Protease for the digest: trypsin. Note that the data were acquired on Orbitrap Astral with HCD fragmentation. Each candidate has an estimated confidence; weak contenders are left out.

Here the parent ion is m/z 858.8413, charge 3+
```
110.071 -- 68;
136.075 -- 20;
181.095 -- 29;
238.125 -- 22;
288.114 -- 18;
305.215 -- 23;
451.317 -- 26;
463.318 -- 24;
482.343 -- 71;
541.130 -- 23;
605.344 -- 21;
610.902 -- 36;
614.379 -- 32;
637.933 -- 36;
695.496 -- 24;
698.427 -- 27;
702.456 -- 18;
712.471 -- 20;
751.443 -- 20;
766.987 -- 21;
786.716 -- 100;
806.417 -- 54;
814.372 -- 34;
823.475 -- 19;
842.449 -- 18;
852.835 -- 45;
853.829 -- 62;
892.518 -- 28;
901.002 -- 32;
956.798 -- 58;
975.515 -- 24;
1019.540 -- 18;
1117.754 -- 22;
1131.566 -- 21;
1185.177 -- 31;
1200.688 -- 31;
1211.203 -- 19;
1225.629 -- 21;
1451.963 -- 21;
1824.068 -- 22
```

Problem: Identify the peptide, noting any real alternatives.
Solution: (+304.21)-K(+304.21)IIPTLEEYQHYK(+304.21)
ID confidence: 99%
Not ruled out: none

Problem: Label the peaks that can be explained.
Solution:
  451.317 y1
  614.379 y2
  751.443 y3
  806.417 y10(2+)
  482.343 b3(2+)
  637.933 b6(2+)
  702.456 b7(2+)
  1824.068 b10
  852.835 precursor-18(3+)
  110.071 immonium H
  136.075 immonium Y
  305.215 whole tag

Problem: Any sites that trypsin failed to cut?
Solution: It contains 1, located after K1.

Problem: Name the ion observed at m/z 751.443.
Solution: Peak at m/z 751.443, assigned y3: the last 3 residues (HYK), charge 1+.